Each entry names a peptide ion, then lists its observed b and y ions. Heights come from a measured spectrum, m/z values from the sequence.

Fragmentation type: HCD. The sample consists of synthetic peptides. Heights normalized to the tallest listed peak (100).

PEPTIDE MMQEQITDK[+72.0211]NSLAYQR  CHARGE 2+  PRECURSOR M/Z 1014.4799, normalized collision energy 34
175.119; 69 [y1+]
263.088; 17 [b2+]
303.178; 35 [y2+]
391.147; 31 [b3+]
466.241; 47 [y3+]
520.189; 20 [b4+]
537.278; 48 [y4+]
650.362; 13 [y5+]
737.394; 39 [y6+]
851.437; 37 [y7+]
1051.553; 52 [y8+]
1166.580; 35 [y9+]
1267.628; 100 [y10+]
1380.712; 36 [y11+]
1508.770; 18 [y12+]
1637.813; 13 [y13+]

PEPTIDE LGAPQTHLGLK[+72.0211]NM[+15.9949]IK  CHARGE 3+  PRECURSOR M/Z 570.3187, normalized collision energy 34
147.113; 32 [y1+]
171.113; 100 [b2+]
242.150; 15 [b3+]
260.197; 9 [y2+]
339.203; 3 [b4+]
407.232; 10 [y3+]
502.794; 2 [y8++]
521.275; 11 [y4+]
571.324; 10 [y9++]
621.847; 12 [y10++]
685.877; 8 [y11++]
705.368; 12 [b7+]
721.391; 11 [y5+]
734.403; 67 [y12++]
769.922; 9 [y13++]
798.432; 30 [y14++]
834.475; 6 [y6+]
891.497; 40 [y7+]
1004.581; 20 [y8+]
1141.640; 13 [y9+]
1242.688; 10 [y10+]

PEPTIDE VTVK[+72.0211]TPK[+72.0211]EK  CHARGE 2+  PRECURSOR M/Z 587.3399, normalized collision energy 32
147.113; 23 [y1+]
201.123; 72 [b2+]
276.155; 6 [y2+]
300.192; 23 [b3+]
437.748; 11 [y6++]
476.271; 9 [y3+]
487.282; 24 [y7++]
500.308; 3 [b4+]
514.287; 4 [b8++]
537.806; 1 [y8++]
573.324; 100 [y4+]
601.356; 2 [b5+]
674.372; 80 [y5+]
698.408; 2 [b6+]
874.488; 81 [y6+]
973.556; 56 [y7+]
1027.567; 3 [b8+]
1074.604; 15 [y8+]

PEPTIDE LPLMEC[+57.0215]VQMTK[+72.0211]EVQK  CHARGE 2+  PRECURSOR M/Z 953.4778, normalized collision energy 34
147.113; 19 [y1+]
211.144; 100 [b2+]
275.171; 20 [y2+]
324.228; 38 [b3+]
374.240; 20 [y3+]
455.269; 13 [b4+]
468.247; 9 [y7++]
503.282; 24 [y4+]
584.311; 14 [b5+]
703.398; 20 [y5+]
804.446; 23 [y6+]
935.487; 30 [y7+]
1063.545; 28 [y8+]
1162.614; 18 [y9+]

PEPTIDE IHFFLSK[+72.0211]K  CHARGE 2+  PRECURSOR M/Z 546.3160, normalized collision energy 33
147.113; 16 [y1+]
251.150; 88 [b2+]
347.229; 24 [y2+]
373.205; 1 [b6++]
398.219; 28 [b3+]
434.261; 37 [y3+]
489.774; 75 [y7++]
545.287; 7 [b4+]
547.345; 20 [y4+]
658.371; 4 [b5+]
694.413; 44 [y5+]
745.403; 2 [b6+]
841.482; 100 [y6+]
978.541; 4 [y7+]

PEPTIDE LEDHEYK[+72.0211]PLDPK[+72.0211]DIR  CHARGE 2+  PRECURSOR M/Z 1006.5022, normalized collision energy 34
175.119; 46 [y1+]
243.134; 10 [b2+]
288.203; 57 [y2+]
624.262; 21 [b5+]
700.399; 100 [y5+]
787.326; 25 [b6+]
987.442; 24 [b7+]
1025.563; 61 [y8+]
1225.679; 16 [y9+]
1388.742; 24 [y10+]
1517.785; 10 [y11+]

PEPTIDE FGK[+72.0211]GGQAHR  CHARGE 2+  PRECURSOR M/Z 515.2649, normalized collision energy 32
175.119; 33 [y1+]
205.097; 14 [b2+]
312.178; 15 [y2+]
313.162; 2 [y6++]
383.215; 16 [y3+]
405.213; 32 [b3+]
413.220; 40 [y7++]
428.209; 1 [b8++]
441.731; 25 [y8++]
462.235; 4 [b4+]
511.274; 7 [y4+]
568.295; 15 [y5+]
625.316; 100 [y6+]
647.315; 3 [b6+]
718.352; 2 [b7+]
825.433; 19 [y7+]
855.411; 2 [b8+]
882.454; 25 [y8+]